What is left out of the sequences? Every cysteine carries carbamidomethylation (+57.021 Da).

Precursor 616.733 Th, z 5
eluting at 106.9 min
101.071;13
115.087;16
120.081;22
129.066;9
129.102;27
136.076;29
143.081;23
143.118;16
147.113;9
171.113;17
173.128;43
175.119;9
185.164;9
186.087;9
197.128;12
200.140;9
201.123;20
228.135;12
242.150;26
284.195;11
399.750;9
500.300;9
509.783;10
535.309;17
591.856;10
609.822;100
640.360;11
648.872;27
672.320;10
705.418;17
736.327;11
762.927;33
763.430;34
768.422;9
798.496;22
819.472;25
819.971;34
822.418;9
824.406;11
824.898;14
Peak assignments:
147.113  y1 +K
798.496  y7
399.750  y7++
535.309  y10++ +AAE
591.856  y11++ +L
648.872  y12++ +N
705.418  y13++ +I
762.927  y14++ +D
819.472  y15++ +L
143.081  b2 +AA
242.150  b3 +V
672.320  b14++
129.102  y1-H2O
640.360  y12-NH3++
115.087  a2
228.135  internal VAG
101.071  Q immonium
763.430  y14++ 13C
819.971  y15++ 13C
Ranking:
1. AAVAGEDGRM(+15.99)IAGQVLDINLAAEPKVNRGK	0.90
Modifications: oxidation on M10
Molecular formula: C130H223N41O43S
Theoretical neutral mass: 3078.6244 Da
Bonds covered: 11 of 29
Protein: Heterogeneous nuclear ribonucleoproteins C1/C2 (HNRNPC, P07910)
Protein positions: 65-94
Precursor neutral mass: 3078.629 Da

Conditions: The sample was prepared from Homo sapiens. Recorded for this sample: strain: primary erythroid progenitor (CFU-E) cells; material: whole cell lysate; clinical group: healthy donor; treatment: unstimulated, growth factor deprived; method: label-free LC-MS/MS, Q Exactive. Proteins were cut into peptides with trypsin. MS2 fragmentation method: HCD.